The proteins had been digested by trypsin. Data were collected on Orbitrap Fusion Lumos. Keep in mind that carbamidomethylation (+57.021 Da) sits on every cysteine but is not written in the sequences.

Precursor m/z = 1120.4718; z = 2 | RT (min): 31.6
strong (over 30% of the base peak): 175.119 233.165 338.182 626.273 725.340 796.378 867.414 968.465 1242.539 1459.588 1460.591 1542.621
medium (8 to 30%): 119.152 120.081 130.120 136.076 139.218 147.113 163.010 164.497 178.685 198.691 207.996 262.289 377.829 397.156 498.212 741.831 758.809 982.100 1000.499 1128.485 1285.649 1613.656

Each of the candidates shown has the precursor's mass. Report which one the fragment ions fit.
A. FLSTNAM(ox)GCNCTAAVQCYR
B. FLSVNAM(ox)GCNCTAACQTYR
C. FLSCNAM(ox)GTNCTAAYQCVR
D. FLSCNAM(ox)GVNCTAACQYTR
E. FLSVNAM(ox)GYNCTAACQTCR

Best fit: A

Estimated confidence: 0.99
Peak labels:
  120.081 imm F
  136.076 imm Y
  175.119 y1
  233.165 a2
  338.182 y2
  498.212 y3
  626.273 y4
  725.340 y5
  796.378 y6
  867.414 y7
  968.465 y8
  1128.485 y9
  1242.539 y10
  1459.588 y12
  1460.591 y12 isotope
  1542.621 y13-CH4SO
  1613.656 y14-CH4SO